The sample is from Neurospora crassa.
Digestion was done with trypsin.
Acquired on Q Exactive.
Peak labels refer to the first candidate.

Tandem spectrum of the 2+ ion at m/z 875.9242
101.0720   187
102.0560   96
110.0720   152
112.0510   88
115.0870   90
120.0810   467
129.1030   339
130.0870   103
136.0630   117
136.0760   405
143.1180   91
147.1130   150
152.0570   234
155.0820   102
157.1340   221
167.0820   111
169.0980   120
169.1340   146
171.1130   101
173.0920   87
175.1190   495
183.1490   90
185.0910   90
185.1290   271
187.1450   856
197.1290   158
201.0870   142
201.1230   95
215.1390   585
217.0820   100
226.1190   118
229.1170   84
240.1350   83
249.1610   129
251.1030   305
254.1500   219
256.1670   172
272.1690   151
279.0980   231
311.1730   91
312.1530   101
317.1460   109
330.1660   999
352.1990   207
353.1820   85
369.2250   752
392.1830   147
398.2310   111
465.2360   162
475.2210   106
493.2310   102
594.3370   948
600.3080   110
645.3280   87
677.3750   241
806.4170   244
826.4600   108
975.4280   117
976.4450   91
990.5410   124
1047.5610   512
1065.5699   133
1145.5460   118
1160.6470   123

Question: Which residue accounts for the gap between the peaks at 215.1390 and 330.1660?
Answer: That is a gap of 115.0270, so it matches aspartate (D) (residue mass 115.0269).

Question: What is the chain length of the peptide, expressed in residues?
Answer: 15 residues.

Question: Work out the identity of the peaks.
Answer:
  175.1190 y(1)
  272.1690 y(2)
  369.2250 y(3)
  594.3370 y(5)
  975.4280 y(8)
  1145.5460 y(10)
  215.1390 b(2)
  330.1660 b(3)
  493.2310 b(4)
  352.1990 y(3)-17
  677.3750 y(6)-98
  806.4170 y(7)-98
  990.5410 y(9)-98
  1047.5610 y(10)-98
  1160.6470 y(11)-98
  197.1290 b(2)-18
  312.1530 b(3)-18
  475.2210 b(4)-18
  645.3280 b(6)-18
  187.1450 a(2)
  465.2360 a(4)
  143.1180 internal LG-28
  157.1340 internal LA-28
  171.1130 internal LG
  173.0920 internal AE-28
  185.1290 internal LA
  201.0870 internal AE
  201.1230 internal LD-28
  226.1190 internal PQ
  229.1170 internal LD
  251.1030 internal DY-28
  279.0980 internal DY
  392.1830 internal LDY
  101.0720 immonium Q
  102.0560 immonium E
  136.0760 immonium Y

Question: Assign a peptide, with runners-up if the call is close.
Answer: TLDYLGLAET[Phospho]PQPPR, probability 99%

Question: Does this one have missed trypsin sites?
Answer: None present.

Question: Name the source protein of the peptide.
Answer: RNA binding protein Jsn1 (NCU06199, Q7SBC4), residues 270 to 284.

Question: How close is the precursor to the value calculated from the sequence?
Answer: From the calculated m/z, 875.9242, an error of 0.0 ppm follows.

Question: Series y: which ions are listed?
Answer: y1, y2, y3, y5, y8 and y10.